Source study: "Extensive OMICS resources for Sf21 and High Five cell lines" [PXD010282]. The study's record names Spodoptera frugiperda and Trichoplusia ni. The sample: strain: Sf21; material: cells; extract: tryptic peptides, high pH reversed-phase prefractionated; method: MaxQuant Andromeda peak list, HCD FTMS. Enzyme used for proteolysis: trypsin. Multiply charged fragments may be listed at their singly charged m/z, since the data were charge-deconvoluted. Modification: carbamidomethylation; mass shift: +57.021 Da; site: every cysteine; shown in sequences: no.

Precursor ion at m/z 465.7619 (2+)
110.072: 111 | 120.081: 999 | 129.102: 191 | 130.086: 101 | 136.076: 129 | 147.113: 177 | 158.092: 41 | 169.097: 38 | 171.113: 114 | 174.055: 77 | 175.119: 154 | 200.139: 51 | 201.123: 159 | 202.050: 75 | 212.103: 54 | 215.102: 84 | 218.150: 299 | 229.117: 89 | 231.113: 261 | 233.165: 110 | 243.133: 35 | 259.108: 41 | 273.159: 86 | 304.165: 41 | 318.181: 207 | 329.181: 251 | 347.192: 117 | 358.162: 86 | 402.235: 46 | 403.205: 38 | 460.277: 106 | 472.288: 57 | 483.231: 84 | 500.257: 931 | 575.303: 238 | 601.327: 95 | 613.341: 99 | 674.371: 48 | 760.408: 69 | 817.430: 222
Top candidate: IGFIPNGGR
Chance of being right: 0.99
PTMs: none
Chemical formula: C42H67N13O11
Precursor error: +1.0 ppm
Backbone bonds with an ion: 6 of 8
Neutral mass: 929.509 Da
Residues the ladder does not order: N6-G8
Fragment matches: 120.081 [F immonium], 158.092 [y1-NH3], 171.113 [b2], 175.119 [y1], 212.103 [int PN], 318.181 [b3], 403.205 [y4], 483.231 [y5-NH3], 500.257 [y5], 613.341 [y6], 760.408 [y7], 817.430 [y8]